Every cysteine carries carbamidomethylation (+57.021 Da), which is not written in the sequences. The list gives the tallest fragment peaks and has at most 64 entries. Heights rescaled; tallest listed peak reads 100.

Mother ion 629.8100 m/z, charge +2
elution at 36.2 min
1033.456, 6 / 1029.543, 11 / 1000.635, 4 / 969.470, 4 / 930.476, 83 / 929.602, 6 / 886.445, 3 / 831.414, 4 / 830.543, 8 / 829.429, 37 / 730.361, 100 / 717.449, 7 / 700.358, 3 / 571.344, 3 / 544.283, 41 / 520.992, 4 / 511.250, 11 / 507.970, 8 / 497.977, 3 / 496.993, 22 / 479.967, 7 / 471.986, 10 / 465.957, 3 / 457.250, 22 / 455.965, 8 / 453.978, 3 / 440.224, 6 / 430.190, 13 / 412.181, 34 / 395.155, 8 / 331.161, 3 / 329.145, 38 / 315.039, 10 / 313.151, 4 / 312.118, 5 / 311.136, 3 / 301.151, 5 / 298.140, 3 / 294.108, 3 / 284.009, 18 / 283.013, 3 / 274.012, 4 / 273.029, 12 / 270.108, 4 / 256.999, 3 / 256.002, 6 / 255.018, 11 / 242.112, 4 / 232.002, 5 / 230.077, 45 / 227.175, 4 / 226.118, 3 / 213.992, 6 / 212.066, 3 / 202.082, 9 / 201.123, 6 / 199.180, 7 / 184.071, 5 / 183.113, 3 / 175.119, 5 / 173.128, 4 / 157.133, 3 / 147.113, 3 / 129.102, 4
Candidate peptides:
* NDVTVWSPQGR | almost certain, 99%
Modifications: none
Molecular formula: C54H83N17O18
Theoretical neutral mass: 1257.6102 Da
Share of listed intensity explained: 67%
Bond coverage: 7 of 10
Source protein: Proteasome subunit alpha type-1 (PSMA1, P25786)
Position in protein: 8-18
Residues the ladder does not order: N1-D2, P8-G10
Peak annotations:
730.361 y6
930.476 y8
230.077 b2
544.283 y5
329.145 b3
829.429 y7
412.181 b4-H2O
457.250 y4
430.190 b4
511.250 b5-H2O
1029.543 y9
202.082 a2
440.224 y4-NH3
201.123 int. VT
312.118 b3-NH3
175.119 y1
301.151 a3
313.151 int. SPQ
173.128 int. VT-CO
311.136 b3-H2O
183.113 int. VT-H2O
226.118 int. PQ
212.066 b2-H2O

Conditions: The sample was sourced from Homo sapiens. Fragment ions were generated by HCD.